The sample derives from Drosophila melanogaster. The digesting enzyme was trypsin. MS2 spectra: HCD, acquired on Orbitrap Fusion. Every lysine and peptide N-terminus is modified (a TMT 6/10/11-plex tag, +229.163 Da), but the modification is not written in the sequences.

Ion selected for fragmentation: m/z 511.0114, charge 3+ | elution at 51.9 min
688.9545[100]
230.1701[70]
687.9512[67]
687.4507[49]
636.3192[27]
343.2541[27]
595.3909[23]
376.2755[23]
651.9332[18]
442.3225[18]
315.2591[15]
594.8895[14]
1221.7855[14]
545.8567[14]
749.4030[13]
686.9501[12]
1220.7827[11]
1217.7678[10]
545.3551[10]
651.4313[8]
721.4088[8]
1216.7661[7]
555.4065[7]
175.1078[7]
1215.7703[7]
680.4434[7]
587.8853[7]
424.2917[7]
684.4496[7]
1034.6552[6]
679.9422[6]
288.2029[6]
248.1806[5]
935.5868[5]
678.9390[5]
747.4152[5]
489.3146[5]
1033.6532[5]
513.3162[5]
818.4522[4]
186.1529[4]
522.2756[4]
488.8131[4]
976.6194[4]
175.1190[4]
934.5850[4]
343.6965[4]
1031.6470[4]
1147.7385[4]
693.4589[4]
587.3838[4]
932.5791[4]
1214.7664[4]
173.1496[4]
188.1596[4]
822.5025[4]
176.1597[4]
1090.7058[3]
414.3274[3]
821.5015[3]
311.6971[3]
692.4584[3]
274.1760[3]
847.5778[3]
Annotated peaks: 230.1701 -> whole tag | 315.2591 -> a1+ | 343.2541 -> b1+ | 376.2755 -> y1+ | 414.3274 -> a2+ | 424.2917 -> y3++ | 442.3225 -> b2+ | 488.8131 -> y4++ | 489.3146 -> y4++ iso1 | 545.3551 -> y5++ | 545.8567 -> y5++ iso1 | 555.4065 -> b3+ | 594.8895 -> y6++ | 684.4496 -> b4+ | 847.5778 -> y3+ | 976.6194 -> y4+
Putative peptide: LVIENKK
Est. probability: 0.99
Modifications: only the fixed ones | Elemental formula: C62[13C]12H130N13[15N]3O17 | Calculated mass: 1530.0113 Da | Precursor mass error: +0.7 ppm | Share of listed intensity explained: 31% | Bond coverage: 5 of 6 | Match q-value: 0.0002 | Protein match: LYR motif-containing protein 4 homolog (bcn92, O46098) | Taxon: Drosophila melanogaster | Precursor neutral mass: 1530.012 Da